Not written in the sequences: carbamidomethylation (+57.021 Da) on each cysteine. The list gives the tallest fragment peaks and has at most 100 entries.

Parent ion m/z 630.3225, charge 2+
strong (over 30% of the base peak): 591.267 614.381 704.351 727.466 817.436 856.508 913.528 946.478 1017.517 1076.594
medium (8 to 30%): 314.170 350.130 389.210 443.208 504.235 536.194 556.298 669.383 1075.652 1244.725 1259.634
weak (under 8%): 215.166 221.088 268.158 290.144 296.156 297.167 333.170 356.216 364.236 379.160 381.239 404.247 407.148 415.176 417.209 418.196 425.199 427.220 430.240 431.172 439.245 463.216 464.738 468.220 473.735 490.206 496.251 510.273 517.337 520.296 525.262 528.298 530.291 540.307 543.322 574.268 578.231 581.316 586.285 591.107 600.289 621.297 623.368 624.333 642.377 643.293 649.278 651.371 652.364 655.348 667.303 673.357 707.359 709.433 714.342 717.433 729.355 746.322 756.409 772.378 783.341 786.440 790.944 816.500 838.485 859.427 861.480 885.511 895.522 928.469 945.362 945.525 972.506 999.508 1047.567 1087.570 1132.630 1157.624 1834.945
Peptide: ELAELLSDVDR 99%
PTMs: none; Formula: C53H90N14O21; Theoretical neutral mass: 1258.6405 Da; Backbone bonds with an ion: 8 of 10; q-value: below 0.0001; Measured neutral mass: 1258.630 Da
Explained peaks:
ion	m/z
y(2)+ +DR	290.14
y(3)+ +V	389.21
y(4)+ +D	504.24
y(5)+ +S	591.27
y(6)+ +L	704.35
y(7)+ +L	817.44
y(8)+ +E	946.48
y(8)++	473.74
y(9)+ +A	1017.52
b(3)+ +ELA	314.17
b(4)+ +E	443.21
b(5)+ +L	556.30
b(6)+ +L	669.38
b(7)+ +S	756.41
y(8)-H2O+	928.47
y(8)-H2O++	464.74
y(9)-H2O+	999.51
b(3)-H2O+	296.16
b(4)-H2O+	425.20
b(6)-H2O+	651.37
a(5)+	528.30
p+	1259.63
int(ELL)	356.22

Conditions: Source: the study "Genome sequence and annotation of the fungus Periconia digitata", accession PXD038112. Species sampled: Periconia digitata. Proteolysis: trypsin. Acquired on timsTOF Pro.